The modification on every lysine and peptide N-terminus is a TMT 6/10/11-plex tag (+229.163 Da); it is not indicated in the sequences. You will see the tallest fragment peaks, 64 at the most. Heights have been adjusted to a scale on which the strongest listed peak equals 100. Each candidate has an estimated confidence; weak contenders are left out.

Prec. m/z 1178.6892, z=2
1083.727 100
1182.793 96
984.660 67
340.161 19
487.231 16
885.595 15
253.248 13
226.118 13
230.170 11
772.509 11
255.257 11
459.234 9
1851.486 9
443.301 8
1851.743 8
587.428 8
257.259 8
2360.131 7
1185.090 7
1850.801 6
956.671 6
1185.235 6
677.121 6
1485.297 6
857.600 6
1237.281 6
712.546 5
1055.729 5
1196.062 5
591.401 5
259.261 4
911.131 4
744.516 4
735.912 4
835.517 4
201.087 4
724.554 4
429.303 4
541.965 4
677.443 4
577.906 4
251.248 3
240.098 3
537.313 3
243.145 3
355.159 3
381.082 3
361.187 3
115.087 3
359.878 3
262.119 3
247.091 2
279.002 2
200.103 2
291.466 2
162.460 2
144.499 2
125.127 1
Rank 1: KGQLVVVPQNFVVSQQAG - likely
Peak identities: internal QA (200.103); internal PQ (226.118); cleaved tag (230.170); internal NF (262.119); internal PQN (340.161); internal NFV (361.187); internal PQNF (487.231); b1 (587.428); a3 (744.516); b3 (772.509); a4 (857.600); b4 (885.595); a5 (956.671); b5 (984.660); a6 (1055.729); b6 (1083.727); b7 (1182.793)

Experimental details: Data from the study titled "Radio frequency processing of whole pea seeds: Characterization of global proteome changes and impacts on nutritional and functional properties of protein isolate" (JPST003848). organism=Lathyrus oleraceus subsp. oleraceus. Experimental condition: material: seed protein isolate. Peptides were produced with trypsin as the protease. Spectra from Q Exactive.